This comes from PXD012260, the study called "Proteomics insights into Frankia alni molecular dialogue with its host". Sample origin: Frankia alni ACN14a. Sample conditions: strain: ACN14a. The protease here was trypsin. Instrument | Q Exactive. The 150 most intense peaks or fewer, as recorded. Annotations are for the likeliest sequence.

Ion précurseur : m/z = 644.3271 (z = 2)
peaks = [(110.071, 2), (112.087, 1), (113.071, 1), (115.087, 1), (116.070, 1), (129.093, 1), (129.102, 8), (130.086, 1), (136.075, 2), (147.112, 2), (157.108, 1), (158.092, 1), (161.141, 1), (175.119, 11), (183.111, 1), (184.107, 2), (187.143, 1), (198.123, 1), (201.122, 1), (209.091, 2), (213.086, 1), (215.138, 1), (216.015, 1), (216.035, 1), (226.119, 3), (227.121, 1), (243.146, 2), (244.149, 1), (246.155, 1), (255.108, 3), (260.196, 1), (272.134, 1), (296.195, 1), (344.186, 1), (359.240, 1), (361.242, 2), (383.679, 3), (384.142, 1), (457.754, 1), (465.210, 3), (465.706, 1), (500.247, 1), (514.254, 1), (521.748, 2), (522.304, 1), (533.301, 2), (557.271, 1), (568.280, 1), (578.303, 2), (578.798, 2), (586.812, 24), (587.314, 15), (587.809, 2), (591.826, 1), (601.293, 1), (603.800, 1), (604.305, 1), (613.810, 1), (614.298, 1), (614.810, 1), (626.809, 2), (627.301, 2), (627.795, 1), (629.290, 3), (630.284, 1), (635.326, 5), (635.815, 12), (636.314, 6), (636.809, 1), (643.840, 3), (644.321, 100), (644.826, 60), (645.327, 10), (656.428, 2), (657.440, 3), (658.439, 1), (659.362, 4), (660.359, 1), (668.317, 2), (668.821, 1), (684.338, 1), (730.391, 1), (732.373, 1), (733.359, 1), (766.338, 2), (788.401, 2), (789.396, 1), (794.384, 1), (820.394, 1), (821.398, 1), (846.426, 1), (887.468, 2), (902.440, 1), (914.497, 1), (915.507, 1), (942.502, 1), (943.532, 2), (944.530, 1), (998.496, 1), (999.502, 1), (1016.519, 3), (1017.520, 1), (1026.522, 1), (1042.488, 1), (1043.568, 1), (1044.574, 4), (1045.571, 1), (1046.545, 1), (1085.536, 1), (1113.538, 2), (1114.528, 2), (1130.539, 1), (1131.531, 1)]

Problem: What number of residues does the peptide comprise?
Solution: Peptide length = 10 residues.

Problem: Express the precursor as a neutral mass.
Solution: Subtract 1.00728 from the m/z and multiply the result by 2: 1286.640 Da.

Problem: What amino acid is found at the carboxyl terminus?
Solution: R (arginine).

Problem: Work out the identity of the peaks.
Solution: y1 at 175.119, y2 at 246.155, y3 at 359.240, y4 at 522.304, y5 at 659.362, y6 at 788.401, y7 at 887.468, y8 at 1016.519, y9++ at 586.812, b2 at 272.134, b4 at 500.247, b5 at 629.290, b6 at 766.338, b6++ at 383.679, b7++ at 465.210, b8 at 1042.488, b8++ at 521.748, b9 at 1113.538, b9++ at 557.271, y1-H2O at 157.108, y1-NH3 at 158.092, y8-H2O at 998.496, y8-NH3 at 999.502, y9-NH3++ at 578.303, b2-NH3 at 255.108, a5 at 601.293, a9 at 1085.536, parent-H2O++ at 635.326, parent-NH3++ at 635.815, parent++ at 644.321, imm H at 110.071, imm R-NH3 at 112.087, imm Y at 136.075, y9++ M+1 at 587.314, parent-NH3++ M+1 at 636.314, parent++ M+1 at 644.826, parent++ M+2 at 645.327, y5 M+1 at 660.359, y8 M+1 at 1017.520

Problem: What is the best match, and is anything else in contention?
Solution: DREVEHYLAR
Assignment confidence: near certain
Apparently also in the isolation window: NKTGNDPVVTLK, charge 2, m/z 643.36; its peaks: y1 at 147.112, b2 at 243.146, y2 at 260.196, y3 at 361.242, b6 at 630.284, b10 at 1026.522, y10 at 1043.568